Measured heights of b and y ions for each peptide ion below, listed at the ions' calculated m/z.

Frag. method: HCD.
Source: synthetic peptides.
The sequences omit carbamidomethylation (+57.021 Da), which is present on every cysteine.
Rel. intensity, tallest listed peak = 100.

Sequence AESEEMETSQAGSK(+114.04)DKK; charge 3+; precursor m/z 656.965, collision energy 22
201.087   22 (b2), 275.208   1 (y2),
288.119   2 (b3), 417.162   2 (b4),
546.204   1 (b5), 582.304   2 (y10++),
646.826   6 (y11++), 712.346   12 (y12++),
776.867   15 (y13++), 841.388   12 (y14++),
884.905   100 (y15++), 949.426   3 (y16++)

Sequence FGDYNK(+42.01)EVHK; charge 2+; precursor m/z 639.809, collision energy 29
147.113   40 (y1), 205.097   48 (b2),
284.172   68 (y2), 320.124   100 (b3),
383.240   29 (y3), 398.719   4 (y6++),
480.251   46 (y7++), 483.187   3 (b4),
512.283   41 (y4), 537.764   50 (y8++),
566.275   75 (y9++), 597.230   18 (b5),
682.388   60 (y5), 767.336   8 (b6),
796.431   96 (y6), 896.378   4 (b7),
959.495   54 (y7), 995.447   4 (b8),
1074.521   46 (y8), 1131.543   63 (y9),
1132.506   33 (b9)

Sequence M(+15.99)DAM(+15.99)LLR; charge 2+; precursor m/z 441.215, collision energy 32
175.119   86 (y1), 263.070   38 (b2),
274.665   5 (y4++), 288.203   58 (y2),
310.183   11 (y5++), 334.107   29 (b3),
367.697   12 (y6++), 401.287   76 (y3),
481.142   6 (b4), 548.323   72 (y4),
619.360   100 (y5), 734.387   29 (y6)

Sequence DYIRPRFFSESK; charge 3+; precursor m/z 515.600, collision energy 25
147.113   12 (y1), 234.145   75 (y2),
279.098   3 (b2), 401.222   3 (b6++),
499.259   4 (y8++), 548.283   2 (b4),
591.806   4 (b9++), 656.328   100 (b10++),
699.844   27 (b11++)

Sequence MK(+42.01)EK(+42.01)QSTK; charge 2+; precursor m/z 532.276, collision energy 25
147.113   16 (y1), 248.160   7 (y2),
302.153   59 (b2), 335.193   17 (y3),
431.196   16 (b3), 463.251   5 (y4),
466.756   40 (y7++), 601.301   5 (b4),
633.357   17 (y5), 729.360   6 (b5),
762.399   100 (y6), 932.505   15 (y7)

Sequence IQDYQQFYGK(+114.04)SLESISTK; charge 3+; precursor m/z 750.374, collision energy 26
147.113   6 (y1), 242.150   36 (b2),
248.160   4 (y2), 335.193   19 (y3),
357.177   15 (b3), 520.240   4 (b4),
535.309   10 (y5), 553.806   8 (y9++),
582.317   10 (y10++), 648.299   4 (b5),
663.849   18 (y11++), 664.351   25 (y6),
737.383   17 (y12++), 776.357   9 (b6),
777.435   11 (y7), 801.412   11 (y13++),
864.467   46 (y8), 865.441   18 (y14++),
923.426   7 (b7), 946.973   17 (y15++),
1004.487   100 (y16++), 1068.516   19 (y17++),
1163.627   26 (y10), 1326.690   16 (y11),
1473.758   7 (y12)

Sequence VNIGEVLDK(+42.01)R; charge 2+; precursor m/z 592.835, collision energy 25
175.119   2 (y1), 214.119   72 (b2),
327.203   18 (b3), 345.224   13 (y2),
384.224   5 (b4), 460.251   16 (y3),
486.280   27 (y8++), 513.267   10 (b5),
543.301   9 (y9++), 573.336   33 (y4),
612.335   7 (b6), 672.404   33 (y5),
725.419   3 (b7), 801.446   19 (y6),
840.446   4 (b8), 858.468   100 (y7),
971.552   42 (y8), 1085.595   4 (y9)

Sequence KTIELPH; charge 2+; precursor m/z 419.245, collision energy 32
156.077   34 (y1), 230.150   8 (b2),
253.130   100 (y2), 343.234   1 (b3),
366.214   9 (y3), 472.277   3 (b4),
495.256   8 (y4), 585.361   6 (b5),
608.340   11 (y5), 682.413   2 (b6),
709.388   12 (y6)

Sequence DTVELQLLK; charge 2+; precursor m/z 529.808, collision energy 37
147.113   58 (y1), 217.082   96 (b2),
260.197   57 (y2), 316.150   9 (b3),
373.281   67 (y3), 445.193   9 (b4),
501.340   31 (y4), 558.277   2 (b5),
614.424   73 (y5), 743.466   100 (y6),
842.535   44 (y7)

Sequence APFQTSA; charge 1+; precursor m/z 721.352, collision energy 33
169.097   88 (b2), 177.087   24 (y2),
316.166   50 (b3), 406.193   26 (y4),
444.224   100 (b4), 545.272   32 (b5),
632.304   16 (b6), 650.314   32 (y6)

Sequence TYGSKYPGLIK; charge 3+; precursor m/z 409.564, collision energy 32
147.113   51 (y1), 260.197   30 (y2),
264.181   14 (y5++), 265.118   13 (b2),
322.140   3 (b3), 373.281   6 (y3),
409.172   1 (b4), 409.760   10 (y7++),
430.302   21 (y4), 453.276   7 (y8++),
481.787   27 (y9++), 484.248   1 (b9++),
527.355   100 (y5), 537.267   1 (b5),
563.319   9 (y10++), 690.419   50 (y6),
700.330   2 (b6), 818.513   6 (y7),
905.545   2 (y8), 962.567   3 (y9)

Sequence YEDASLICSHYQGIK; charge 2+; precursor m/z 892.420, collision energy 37
147.113   29 (y1), 260.197   9 (y2),
293.113   66 (b2), 317.218   26 (y3),
408.140   100 (b3), 445.277   26 (y4),
479.177   9 (b4), 496.735   7 (y8++),
553.277   5 (y9++), 566.209   6 (b5),
608.340   53 (y5), 679.293   5 (b6),
745.399   35 (y6), 746.367   8 (y13++),
832.431   33 (y7), 992.462   86 (y8),
1105.546   56 (y9), 1176.499   5 (b10),
1218.630   21 (y10), 1305.662   23 (y11),
1376.699   8 (y12), 1491.726   10 (y13)